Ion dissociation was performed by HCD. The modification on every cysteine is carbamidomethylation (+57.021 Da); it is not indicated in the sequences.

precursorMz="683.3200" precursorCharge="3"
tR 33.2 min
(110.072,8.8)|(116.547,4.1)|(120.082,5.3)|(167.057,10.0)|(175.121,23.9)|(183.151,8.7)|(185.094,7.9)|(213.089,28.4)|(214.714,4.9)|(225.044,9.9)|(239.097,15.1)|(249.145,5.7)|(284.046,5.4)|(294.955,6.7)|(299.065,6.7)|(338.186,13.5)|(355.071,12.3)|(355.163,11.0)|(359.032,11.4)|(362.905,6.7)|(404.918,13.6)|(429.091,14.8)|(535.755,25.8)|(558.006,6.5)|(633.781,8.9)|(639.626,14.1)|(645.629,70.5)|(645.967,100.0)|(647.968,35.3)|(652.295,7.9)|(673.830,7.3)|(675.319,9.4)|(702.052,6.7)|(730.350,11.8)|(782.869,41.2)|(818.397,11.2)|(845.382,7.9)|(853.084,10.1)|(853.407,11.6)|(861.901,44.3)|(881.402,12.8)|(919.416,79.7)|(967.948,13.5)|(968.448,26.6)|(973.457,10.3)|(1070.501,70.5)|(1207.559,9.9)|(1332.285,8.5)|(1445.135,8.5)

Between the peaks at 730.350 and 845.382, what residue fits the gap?
Gap 115.032: aspartate (D), residue mass 115.027.

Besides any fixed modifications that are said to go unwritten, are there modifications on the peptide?
No, none to report.

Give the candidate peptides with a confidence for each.
#1 LPDSASQAAHPQDSAFSYR [90%]

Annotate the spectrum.
y1 +R = 175.121; y2 +Y = 338.186; y6 = 730.350; y7 +D = 845.382; y8 +Q = 973.457; y9 +P = 1070.501; y9++ = 535.755; y10 +H = 1207.559; y12++ +AA = 675.319; y14++ +SQ = 782.869; y15++ +A = 818.397; y16++ +S = 861.901; y17++ +D = 919.416; y18++ +P = 967.948; y18+++ = 645.629; a2 = 183.151; internal PD-CO = 185.094; internal PD = 213.089; immonium H = 110.072; immonium F = 120.082; y18+++ isotope = 645.967; y18++ isotope = 968.448